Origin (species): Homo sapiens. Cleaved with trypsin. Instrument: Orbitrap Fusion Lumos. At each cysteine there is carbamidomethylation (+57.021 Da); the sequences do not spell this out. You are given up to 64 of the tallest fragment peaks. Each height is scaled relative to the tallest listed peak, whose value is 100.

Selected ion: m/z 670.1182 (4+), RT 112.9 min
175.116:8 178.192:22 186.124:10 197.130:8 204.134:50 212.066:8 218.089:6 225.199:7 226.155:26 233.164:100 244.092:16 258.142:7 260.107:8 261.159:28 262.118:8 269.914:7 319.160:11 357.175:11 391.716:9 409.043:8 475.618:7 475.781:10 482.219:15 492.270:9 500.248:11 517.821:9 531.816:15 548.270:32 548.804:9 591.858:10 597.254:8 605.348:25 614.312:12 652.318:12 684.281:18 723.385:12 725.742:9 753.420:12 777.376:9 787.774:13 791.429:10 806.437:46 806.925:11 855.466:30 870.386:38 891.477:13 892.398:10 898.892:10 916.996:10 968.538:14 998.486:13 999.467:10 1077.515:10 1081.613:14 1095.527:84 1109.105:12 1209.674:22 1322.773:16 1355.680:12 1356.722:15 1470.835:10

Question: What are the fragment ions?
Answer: 186.124 (y2-H2O), 204.134 (y2), 226.155 (int(PK)), 233.164 (a2), 244.092 (int(GGE)), 261.159 (b2), 262.118 (int(FGG)), 319.160 (y3), 357.175 (int(GGEI)), 482.219 (y4), 492.270 (b9++), 548.270 (y10++), 548.804 (b10++), 597.254 (y5), 605.348 (b11++), 614.312 (int(PKSVSD)), 684.281 (y6), 791.429 (y14++), 806.437 (y22+++), 855.466 (y23+++), 870.386 (y8), 998.486 (y9), 1077.515 (y10-H2O), 1095.527 (y10), 1322.773 (b12), 1355.680 (y12)

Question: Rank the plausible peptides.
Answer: IFGGEIKTHILLFLPKSVSDYDGK
Assignment confidence: firm